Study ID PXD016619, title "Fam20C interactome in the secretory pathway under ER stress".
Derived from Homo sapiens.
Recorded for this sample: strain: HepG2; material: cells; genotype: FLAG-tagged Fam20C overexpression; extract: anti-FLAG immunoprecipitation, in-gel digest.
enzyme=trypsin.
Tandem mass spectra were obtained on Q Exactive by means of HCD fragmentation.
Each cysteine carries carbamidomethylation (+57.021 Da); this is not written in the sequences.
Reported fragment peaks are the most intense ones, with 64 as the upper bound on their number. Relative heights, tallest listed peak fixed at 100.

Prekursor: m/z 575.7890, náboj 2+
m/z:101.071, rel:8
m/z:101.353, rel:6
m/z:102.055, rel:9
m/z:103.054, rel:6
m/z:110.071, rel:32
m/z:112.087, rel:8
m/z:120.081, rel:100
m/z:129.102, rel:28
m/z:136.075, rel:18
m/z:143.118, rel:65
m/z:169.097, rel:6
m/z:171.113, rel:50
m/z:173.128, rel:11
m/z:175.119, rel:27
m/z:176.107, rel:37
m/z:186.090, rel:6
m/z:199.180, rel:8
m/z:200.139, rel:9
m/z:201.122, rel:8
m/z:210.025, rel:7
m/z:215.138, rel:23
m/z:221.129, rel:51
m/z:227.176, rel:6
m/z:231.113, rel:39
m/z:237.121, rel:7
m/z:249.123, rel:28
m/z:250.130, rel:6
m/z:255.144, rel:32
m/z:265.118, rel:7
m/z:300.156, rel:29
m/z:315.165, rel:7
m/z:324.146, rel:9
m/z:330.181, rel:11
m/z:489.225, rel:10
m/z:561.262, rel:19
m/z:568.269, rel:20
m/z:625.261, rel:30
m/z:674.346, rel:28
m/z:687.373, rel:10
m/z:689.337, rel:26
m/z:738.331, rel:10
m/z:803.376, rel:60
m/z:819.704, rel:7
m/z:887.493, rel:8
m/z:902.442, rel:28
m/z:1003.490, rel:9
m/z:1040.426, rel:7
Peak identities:
y1: 175.119
y4: 489.225
y6: 689.337
y7: 803.376
y8: 902.442
y9: 1003.490
b2: 249.123
y2-NH3: 255.144
b2-H2O: 231.113
b3-H2O: 330.181
a2: 221.129
internal-TV-CO: 173.128
internal-TV: 201.122
internal-TVN: 315.165
Imm-R-NH3: 112.087
Imm-F: 120.081
Matches: {"FTVNLSGCPR": 0.99}
PTMs: only the fixed ones | Chemical formula: C49H79N15O15S | Calculated monoisotopic mass: 1149.5601 Da | Error: +2.9 ppm | Matched intensity: 47% | Bond coverage: 6 of 9 | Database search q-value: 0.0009 | Order taken from the database: L5-S6, G7-P9